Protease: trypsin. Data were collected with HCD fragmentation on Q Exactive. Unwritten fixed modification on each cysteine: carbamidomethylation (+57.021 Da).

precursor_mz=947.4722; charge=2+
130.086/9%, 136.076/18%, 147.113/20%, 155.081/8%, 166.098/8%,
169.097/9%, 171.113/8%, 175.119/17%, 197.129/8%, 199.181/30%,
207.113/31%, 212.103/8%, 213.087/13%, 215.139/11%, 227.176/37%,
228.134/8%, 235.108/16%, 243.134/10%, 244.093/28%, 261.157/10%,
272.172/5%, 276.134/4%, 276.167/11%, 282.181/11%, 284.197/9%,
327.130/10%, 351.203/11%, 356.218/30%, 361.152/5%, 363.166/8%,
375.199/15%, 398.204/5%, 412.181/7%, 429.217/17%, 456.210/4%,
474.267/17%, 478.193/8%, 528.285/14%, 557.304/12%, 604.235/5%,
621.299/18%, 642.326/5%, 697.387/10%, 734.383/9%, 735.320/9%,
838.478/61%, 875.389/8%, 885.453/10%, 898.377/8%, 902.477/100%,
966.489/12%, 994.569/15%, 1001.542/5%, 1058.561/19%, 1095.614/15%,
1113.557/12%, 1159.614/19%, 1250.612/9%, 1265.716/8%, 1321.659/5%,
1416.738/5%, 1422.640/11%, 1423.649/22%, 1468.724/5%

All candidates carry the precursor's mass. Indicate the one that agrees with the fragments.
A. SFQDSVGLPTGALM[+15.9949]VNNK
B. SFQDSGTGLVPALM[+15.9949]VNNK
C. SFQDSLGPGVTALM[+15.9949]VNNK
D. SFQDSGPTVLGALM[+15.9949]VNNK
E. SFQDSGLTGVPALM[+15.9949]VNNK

Best fit: E
Matched b and y fragment ions: 10 for A, 12 for B, 12 for C, 10 for D and 14 for E.

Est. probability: 0.99
Interpreted peaks:
ion	m/z
y1-NH3	130.086
y1	147.113
a2	207.113
b2	235.108
y2	261.157
internal PAL	282.181
internal M[+15.9949]VN	361.152
b3	363.166
y3	375.199
internal PALM[+15.9949]	429.217
y4	474.267
b4	478.193
internal PALM[+15.9949]V	528.285
y5-CH4SO	557.304
b6-H2O	604.235
y5	621.299
internal PALM[+15.9949]VN	642.326
y6	734.383
y8-CH4SO	838.478
b9-H2O	875.389
y8-NH3	885.453
y8	902.477
y10-CH4SO	994.569
y9	1001.542
y10	1058.561
y11-CH4SO	1095.614
y11	1159.614
y13-CH4SO	1265.716
y14	1416.738